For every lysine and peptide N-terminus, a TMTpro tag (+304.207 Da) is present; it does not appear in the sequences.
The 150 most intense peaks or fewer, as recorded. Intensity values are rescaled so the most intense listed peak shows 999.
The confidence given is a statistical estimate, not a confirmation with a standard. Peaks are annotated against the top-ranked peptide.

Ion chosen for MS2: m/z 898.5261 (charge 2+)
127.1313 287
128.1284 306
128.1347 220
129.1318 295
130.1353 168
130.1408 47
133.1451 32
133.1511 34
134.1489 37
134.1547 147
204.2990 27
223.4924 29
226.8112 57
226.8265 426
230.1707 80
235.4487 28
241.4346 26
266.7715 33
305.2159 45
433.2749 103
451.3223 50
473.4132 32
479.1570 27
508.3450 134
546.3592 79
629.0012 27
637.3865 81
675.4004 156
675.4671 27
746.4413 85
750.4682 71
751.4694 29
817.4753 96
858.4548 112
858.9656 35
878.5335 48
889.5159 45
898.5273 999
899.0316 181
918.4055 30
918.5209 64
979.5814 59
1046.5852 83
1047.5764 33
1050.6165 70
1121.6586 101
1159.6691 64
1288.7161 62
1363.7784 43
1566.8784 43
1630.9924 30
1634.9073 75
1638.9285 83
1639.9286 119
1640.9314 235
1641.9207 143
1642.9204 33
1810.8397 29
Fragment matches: y1 = 451.3223 | y2 = 508.3450 | y3 = 637.3865 | y4 = 750.4682 | y5 = 878.5335 | y6 = 979.5814 | y7 = 1050.6165 | y8 = 1121.6586 | y10 = 1363.7784 | b1 = 433.2749 | b2 = 546.3592 | b3 = 675.4004 | b4 = 746.4413 | b5 = 817.4753 | b6 = 918.5209 | b7 = 1046.5852 | b8 = 1159.6691 | b9 = 1288.7161 | prec-H2O^2 = 889.5159 | prec^2 = 898.5273 | tag ion = 305.2159 | reporter = 127.1313 | reporter = 128.1284 | reporter = 128.1347 | reporter = 129.1318 | reporter = 130.1353 | reporter = 130.1408 | reporter = 133.1451 | reporter = 133.1511 | reporter = 134.1489 | reporter = 134.1547 | y4 13C = 751.4694 | prec^2 13C = 899.0316
Leading candidate: QLEAATQLEGK [99%]
PTMs: only the fixed ones; Theoretical neutral mass: 1795.0337 Da; Precursor error: +2.2 ppm; Share of listed intensity explained: 70%; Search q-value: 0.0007; Order taken from the database: none

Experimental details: Cleavage enzyme: trypsin. Analysis was carried out on Orbitrap Fusion Lumos.